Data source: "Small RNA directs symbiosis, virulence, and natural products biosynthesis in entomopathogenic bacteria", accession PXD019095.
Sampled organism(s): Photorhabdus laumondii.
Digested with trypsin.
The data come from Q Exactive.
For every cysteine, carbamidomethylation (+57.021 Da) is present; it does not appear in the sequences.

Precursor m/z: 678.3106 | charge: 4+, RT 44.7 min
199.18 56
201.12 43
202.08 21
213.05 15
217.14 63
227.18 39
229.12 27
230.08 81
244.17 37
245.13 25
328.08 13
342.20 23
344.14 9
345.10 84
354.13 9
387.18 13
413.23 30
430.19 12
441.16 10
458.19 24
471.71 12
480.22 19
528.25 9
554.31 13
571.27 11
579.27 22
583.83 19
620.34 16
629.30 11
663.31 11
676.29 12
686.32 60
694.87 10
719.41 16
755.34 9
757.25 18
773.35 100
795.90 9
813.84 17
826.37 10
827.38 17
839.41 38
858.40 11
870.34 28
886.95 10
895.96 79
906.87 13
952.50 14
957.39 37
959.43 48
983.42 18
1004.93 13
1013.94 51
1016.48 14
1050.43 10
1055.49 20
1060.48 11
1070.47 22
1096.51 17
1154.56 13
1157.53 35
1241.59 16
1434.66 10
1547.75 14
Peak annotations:
* 199.18 = IL-CO internal
* 201.12 = DI-CO internal
* 202.08 = a2+
* 213.05 = b2-NH3+
* 227.18 = IL internal
* 229.12 = DI internal
* 230.08 = b2+
* 328.08 = b3-NH3+
* 342.20 = DIL internal
* 344.14 = DDI internal
* 345.10 = b3+
* 387.18 = y7++
* 413.23 = y3+
* 430.19 = a4+
* 441.16 = b4-NH3+
* 458.19 = b4+
* 471.71 = y8-NH3++
* 480.22 = y8++
* 528.25 = y4+
* 571.27 = b5+
* 579.27 = y10++
* 629.30 = y5+
* 676.29 = y18+++
* 686.32 = y6+
* 755.34 = y7-H2O+
* 773.35 = y7+
* 813.84 = y14++
* 906.87 = y16++
* 952.50 = b9-NH3+
* 957.39 = y17++
* 959.43 = y8+
* 1004.93 = y18-H2O++
* 1013.94 = y18++
* 1060.48 = y9+
* 1070.47 = y19++
* 1157.53 = y10+
Peptide call: NDDILILTADHGCDPTWSGTDHTR
Probability correct: 0.99
Modifications: only the fixed ones
Theoretical neutral mass: 2709.2089 Da
Precursor mass error: +1.6 ppm
Share of listed intensity explained: 64%
Bonds covered: 16 of 23
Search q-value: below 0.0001
Source protein: Phosphopentomutase (deoB, Q7N931)
Position in protein: 338-361
Measured neutral mass: 2709.213 Da
Order not shown by the fragments: N1-D2, A9-D10, H11-D14, H22-R24